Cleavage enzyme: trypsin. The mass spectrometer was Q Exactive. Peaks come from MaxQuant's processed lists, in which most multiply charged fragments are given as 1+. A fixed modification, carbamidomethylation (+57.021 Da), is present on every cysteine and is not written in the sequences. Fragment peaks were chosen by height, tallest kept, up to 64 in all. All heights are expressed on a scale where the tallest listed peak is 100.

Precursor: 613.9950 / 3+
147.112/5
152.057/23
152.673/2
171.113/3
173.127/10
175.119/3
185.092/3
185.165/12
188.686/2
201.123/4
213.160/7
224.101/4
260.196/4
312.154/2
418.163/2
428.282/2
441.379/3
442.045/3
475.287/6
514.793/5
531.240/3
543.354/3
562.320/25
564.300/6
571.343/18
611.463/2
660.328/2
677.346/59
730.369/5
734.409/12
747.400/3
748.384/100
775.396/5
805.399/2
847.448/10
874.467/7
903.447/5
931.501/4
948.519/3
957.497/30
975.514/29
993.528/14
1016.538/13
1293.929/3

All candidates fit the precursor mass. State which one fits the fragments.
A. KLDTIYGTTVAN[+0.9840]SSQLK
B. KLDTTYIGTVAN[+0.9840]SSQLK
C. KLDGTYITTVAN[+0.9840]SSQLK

Option A. How many b and y ions does each candidate match? 10 for A, 8 for B and 8 for C.

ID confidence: firm
Explained peaks: y1 (147.112), VA internal (171.113), TV-28 internal (173.127), TV internal (201.123), y2 (260.196), y4 (475.287), y5 (562.320), b5 (571.343), y6-17 (660.328), y6 (677.346), y7-18 (730.369), b6 (734.409), y7 (748.384), y8 (847.448), b8-18 (874.467), b9-18 (975.514), b9 (993.528)